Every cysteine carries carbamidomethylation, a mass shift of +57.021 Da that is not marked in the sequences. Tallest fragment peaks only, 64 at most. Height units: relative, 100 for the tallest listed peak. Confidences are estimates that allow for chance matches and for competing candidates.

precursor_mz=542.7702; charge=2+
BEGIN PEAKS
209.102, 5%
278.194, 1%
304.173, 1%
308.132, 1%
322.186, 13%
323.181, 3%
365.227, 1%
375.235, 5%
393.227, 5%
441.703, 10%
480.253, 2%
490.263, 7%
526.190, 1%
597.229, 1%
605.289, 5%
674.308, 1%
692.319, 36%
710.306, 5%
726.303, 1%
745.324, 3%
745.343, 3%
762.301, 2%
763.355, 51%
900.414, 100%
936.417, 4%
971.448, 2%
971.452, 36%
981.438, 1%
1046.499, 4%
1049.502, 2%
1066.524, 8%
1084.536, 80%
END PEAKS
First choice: IAHASDDLSR
Conf.: confident, 99%
Runners-up: none in contention
Formula: C44H73N15O17; Calculated monoisotopic mass: 1083.5309 Da; Error: -4.6 ppm; Explained intensity: 91%; Bonds covered: 7 of 9; Protein: Chemoreceptor McpA (mcpA, Q00986); Position in protein: 365-374; Precursor neutral mass: 1083.526 Da; Residues whose order the peaks leave open: L8-R10
Peak labels:
209.102	internal AH
304.173	b3-H2O
322.186	b3
365.227	a4
375.235	y3
393.227	b4
441.703	y8-H2O++
480.253	b5
490.263	y4
605.289	y5
674.308	y6-H2O
692.319	y6
710.306	b7
745.343	y7-H2O
763.355	y7
900.414	y8
971.452	y9
1084.536	parent

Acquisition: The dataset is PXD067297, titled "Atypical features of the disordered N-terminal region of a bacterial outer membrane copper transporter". This one is from Caulobacter vibrioides NA1000. Sample details: strain: NA1000; medium: PYE. Digestion enzyme: trypsin. Spectra were acquired on timsTOF Pro.